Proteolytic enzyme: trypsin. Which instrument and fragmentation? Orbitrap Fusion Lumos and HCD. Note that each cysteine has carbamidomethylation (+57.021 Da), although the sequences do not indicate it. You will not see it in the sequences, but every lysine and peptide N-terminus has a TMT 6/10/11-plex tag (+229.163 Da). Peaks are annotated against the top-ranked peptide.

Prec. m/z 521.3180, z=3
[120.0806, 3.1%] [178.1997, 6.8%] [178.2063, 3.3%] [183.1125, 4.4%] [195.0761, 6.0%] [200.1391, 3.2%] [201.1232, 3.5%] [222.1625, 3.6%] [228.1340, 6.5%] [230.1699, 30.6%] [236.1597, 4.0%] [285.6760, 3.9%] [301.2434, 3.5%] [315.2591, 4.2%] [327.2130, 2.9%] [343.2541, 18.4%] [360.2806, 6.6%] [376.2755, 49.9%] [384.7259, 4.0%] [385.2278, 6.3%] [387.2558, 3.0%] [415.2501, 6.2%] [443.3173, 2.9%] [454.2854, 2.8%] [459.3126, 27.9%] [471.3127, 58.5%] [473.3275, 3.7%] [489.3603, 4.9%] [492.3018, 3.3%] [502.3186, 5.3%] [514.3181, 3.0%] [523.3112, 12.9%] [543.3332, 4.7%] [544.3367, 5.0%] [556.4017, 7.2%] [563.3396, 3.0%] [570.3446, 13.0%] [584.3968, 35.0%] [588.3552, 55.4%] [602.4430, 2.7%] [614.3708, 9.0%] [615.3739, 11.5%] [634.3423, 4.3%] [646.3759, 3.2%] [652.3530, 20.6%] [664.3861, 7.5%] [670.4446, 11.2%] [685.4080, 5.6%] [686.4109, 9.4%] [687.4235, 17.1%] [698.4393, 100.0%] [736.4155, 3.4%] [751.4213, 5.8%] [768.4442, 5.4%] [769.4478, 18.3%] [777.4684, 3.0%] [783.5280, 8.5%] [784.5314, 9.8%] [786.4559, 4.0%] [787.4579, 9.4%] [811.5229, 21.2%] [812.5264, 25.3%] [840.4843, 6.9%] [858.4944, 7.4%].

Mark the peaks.
- 376.2755: y1
- 523.3112: y2
- 652.3530: y3
- 751.4213: y4
- 343.2541: b1
- 471.3127: b2
- 584.3968: b3
- 698.4393: b4
- 811.5229: b5
- 459.3126: y2-CH4SO
- 588.3552: y3-CH4SO
- 634.3423: y3-H2O
- 687.4235: y4-CH4SO
- 454.2854: b2-NH3
- 315.2591: a1
- 443.3173: a2
- 556.4017: a3
- 670.4446: a4
- 783.5280: a5
- 200.1391: LN-CO internal
- 228.1340: LN internal
- 230.1699: whole tag

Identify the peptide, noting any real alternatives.
LQLNIVEM(+15.99)K
ID confidence: 0.99